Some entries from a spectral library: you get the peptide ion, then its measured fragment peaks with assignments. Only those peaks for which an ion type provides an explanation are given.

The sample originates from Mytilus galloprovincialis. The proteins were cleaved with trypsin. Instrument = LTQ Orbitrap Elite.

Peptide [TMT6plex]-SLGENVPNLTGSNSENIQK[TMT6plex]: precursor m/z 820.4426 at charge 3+
#1 202.082  3 int SN
#2 212.103  23 int PN
#3 230.170  17 tag ion
#4 317.202  5 b1
#5 325.188  5 int PNL
#6 376.276  17 y1
#7 402.292  2 a2
#8 430.287  5 b2
#9 486.325  2 y2-18
#10 487.308  12 b3
#11 504.335  27 y2
#12 588.355  4 a4
#13 616.350  24 b4
#14 617.419  11 y3
#15 702.400  13 a5
#16 712.382  2 b5-18
#17 730.394  100 b5
#18 731.460  13 y4
#19 801.467  31 a6
#20 811.447  2 b6-18
#21 812.433  2 b6-17
#22 829.462  70 b6
#23 843.481  2 y5-17
#24 860.503  8 y5
#25 947.537  10 y6
#26 1012.558  2 a8
#27 1023.525  3 b8-17
#28 1040.557  18 b8
#29 1061.577  4 y7
#30 1148.604  6 y8
#31 1153.636  4 b9
#32 1188.603  3 y9-17
#33 1205.630  11 y9
#34 1306.683  12 y10
Conf.: firm

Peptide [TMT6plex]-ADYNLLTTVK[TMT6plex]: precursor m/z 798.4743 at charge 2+
#1 136.076  7 imm Y
#2 230.170  100 tag ion
#3 273.213  6 a1
#4 301.208  5 b1
#5 376.276  45 y1
#6 416.234  40 b2
#7 475.345  9 y2
#8 576.392  16 y3
#9 579.300  8 b3
#10 665.344  8 a4
#11 677.437  25 y4
#12 693.342  53 b4
#13 778.429  18 a5
#14 790.519  7 y5
#15 806.426  36 b5
#16 903.612  6 y6
#17 919.512  33 b6
#18 1020.553  15 b7
Conf.: firm

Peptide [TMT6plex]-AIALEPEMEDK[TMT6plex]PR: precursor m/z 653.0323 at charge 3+
#1 102.055  15 imm E
#2 175.119  24 y1
#3 230.170  100 tag ion
#4 272.171  17 y2
#5 273.212  32 a1
#6 301.209  22 b1
#7 414.291  14 b2
#8 485.328  54 b3
#9 598.414  30 b4
#10 727.454  60 b5
#11 1230.646  74 y8
Conf.: firm

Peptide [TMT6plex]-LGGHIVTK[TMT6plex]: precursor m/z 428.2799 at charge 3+
#1 110.071  67 imm H
#2 230.170  27 tag ion
#3 252.109  1 int GGH
#4 315.259  5 a1
#5 343.254  9 b1
#6 376.276  22 y1
#7 400.275  10 b2
#8 457.296  100 b3
#9 477.323  56 y2
#10 558.378  4 y3-18
#11 566.361  55 a4
#12 576.392  50 y3
#13 594.356  56 b4
#14 679.444  1 a5
#15 689.475  9 y4
#16 707.437  2 b5
Conf.: firm